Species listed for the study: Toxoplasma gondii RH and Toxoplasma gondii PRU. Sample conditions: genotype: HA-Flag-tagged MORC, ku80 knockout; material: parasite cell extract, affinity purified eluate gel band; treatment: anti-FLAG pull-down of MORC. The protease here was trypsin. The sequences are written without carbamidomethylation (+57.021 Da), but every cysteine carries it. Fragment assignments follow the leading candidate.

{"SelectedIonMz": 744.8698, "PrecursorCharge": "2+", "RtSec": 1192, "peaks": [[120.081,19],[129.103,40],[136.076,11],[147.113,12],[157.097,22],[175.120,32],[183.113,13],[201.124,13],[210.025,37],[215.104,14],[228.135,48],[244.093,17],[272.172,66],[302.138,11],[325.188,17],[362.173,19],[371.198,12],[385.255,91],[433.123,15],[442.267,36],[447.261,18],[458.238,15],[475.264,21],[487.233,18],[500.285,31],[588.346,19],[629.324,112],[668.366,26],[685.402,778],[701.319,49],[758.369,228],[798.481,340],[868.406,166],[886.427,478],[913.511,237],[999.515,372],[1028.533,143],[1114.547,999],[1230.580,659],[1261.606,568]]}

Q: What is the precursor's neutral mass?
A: 1487.725 Da, the result of (m/z minus 1.00728) times 2.

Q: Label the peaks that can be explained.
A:
- y1, 175.120
- y2, 272.172
- y3, 385.255
- y4, 500.285
- y5, 629.324
- y6, 758.369
- y7, 886.427
- y8, 999.515
- y9, 1114.547
- y10, 1261.606
- b3, 228.135
- y7-H2O, 868.406
- internal VFD, 362.173
- imm(F), 120.081

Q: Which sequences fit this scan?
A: GAVFDIQEEDLPR (99%)

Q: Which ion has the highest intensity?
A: mz=1114.547; ion=y9; description=the last 9 residues (DIQEEDLPR), charge 1+

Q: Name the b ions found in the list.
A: b3.

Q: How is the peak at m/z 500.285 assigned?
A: m/z 500.285 corresponds to y4, i.e. the last 4 residues (DLPR), charge 1+.

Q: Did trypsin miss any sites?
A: The peptide contains none.